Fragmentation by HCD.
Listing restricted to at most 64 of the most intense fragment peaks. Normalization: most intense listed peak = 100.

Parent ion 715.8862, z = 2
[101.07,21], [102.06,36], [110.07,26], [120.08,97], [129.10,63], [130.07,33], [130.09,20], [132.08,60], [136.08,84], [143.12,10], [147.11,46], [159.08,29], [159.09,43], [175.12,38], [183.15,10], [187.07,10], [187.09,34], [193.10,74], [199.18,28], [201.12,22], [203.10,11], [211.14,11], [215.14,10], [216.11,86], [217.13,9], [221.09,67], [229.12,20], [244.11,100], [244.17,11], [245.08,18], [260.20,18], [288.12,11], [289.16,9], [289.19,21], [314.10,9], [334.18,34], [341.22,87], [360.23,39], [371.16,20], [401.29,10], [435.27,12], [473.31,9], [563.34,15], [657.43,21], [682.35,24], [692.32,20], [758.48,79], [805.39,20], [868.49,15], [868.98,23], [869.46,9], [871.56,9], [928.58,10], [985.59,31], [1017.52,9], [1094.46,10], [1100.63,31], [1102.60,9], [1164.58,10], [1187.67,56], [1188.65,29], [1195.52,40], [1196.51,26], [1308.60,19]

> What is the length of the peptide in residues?
The peptide is 15 residues long.

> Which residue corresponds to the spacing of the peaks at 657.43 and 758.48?
A gap of 101.05 fits threonine (T), residue mass 101.05.

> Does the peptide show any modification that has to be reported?
No, there is none to report.

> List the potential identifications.
1) GWSDGGITALIAAAK [near certain]

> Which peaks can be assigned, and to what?
y1-H2O (129.10), y1-NH3 (130.09), y1 (147.11), immonium W (159.09), y2-NH3 (201.12), a2 (216.11), b2 (244.11), y3 (289.19), y4 (360.23), y5 (473.31), y7 (657.43), y8 (758.48), y9 (871.56), y10 (928.58), y11 (985.59), y12 (1100.63), y13 (1187.67)